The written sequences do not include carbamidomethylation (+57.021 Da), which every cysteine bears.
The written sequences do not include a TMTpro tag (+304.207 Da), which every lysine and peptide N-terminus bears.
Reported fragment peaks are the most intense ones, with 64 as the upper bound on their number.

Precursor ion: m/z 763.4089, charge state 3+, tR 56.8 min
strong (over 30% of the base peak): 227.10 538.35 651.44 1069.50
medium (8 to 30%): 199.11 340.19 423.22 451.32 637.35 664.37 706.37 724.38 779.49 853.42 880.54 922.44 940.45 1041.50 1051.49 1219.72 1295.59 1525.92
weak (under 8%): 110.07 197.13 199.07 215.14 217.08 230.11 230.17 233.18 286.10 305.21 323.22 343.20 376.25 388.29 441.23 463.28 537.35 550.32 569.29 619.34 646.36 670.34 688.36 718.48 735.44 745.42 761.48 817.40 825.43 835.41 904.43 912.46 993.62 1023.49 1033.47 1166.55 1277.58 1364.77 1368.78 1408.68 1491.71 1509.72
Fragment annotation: {"y1 +K": 451.32, "y2 +S": 538.35, "y3 +L": 651.44, "y4 +Q": 779.49, "y5 +T": 880.54, "y6 +L": 993.62, "y8 +PE": 1219.72, "b1 +A": 376.25, "b2 +S": 463.28, "b3 +S": 550.32, "b4 +S": 637.35, "b5 +S": 724.38, "b6 +E": 853.42, "b7 +S": 940.45, "b8 +E": 1069.50, "b9 +P": 1166.55, "b10 +E": 1295.59, "b11 +L": 1408.68, "b12 +T": 1509.72, "y4-H2O": 761.48, "b4-H2O": 619.34, "b5-H2O": 706.37, "b6-H2O": 835.41, "b7-H2O": 922.44, "b8-H2O": 1051.49, "b10-H2O": 1277.58, "b12-H2O": 1491.71, "a6": 825.43, "a7": 912.46, "a8": 1041.50, "int. LT-H2O": 197.13, "int. SE-H2O": 199.07, "int. EP-CO": 199.11, "int. LT": 215.14, "int. SE": 217.08, "int. EP": 227.10, "int. TQ": 230.11, "int. PEL": 340.19, "int. LTQ": 343.20, "int. PELT": 441.23, "int. PELTQ": 569.29, "whole tag": 305.21}
Candidate sequences:
  ASSSSESEPELTQLSK, confident
Mods: only the fixed ones | Formula: C84[13C]14H164N20[15N]4O37 | Monoisotopic mass: 2287.2040 Da | Mass error: +0.4 ppm | Matched intensity: 83% | Bonds covered: 15 of 15 | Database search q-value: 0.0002 | Observed mass: 2287.205 Da | Stretches of unproven order: none

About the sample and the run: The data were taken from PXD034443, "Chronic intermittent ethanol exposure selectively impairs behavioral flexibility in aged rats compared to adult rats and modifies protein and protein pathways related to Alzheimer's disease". Sample origin: Rattus norvegicus. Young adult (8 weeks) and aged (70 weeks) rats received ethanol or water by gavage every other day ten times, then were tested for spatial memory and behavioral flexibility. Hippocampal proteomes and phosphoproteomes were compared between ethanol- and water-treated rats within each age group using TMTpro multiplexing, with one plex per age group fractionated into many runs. Sample conditions: material: hippocampus; time: aged (70 weeks old at start); tmt mix: ethanol gavage and water gavage rats; fraction: 17. Enzymatic digestion was performed using trypsin. Acquisition instrument: Q Exactive HF.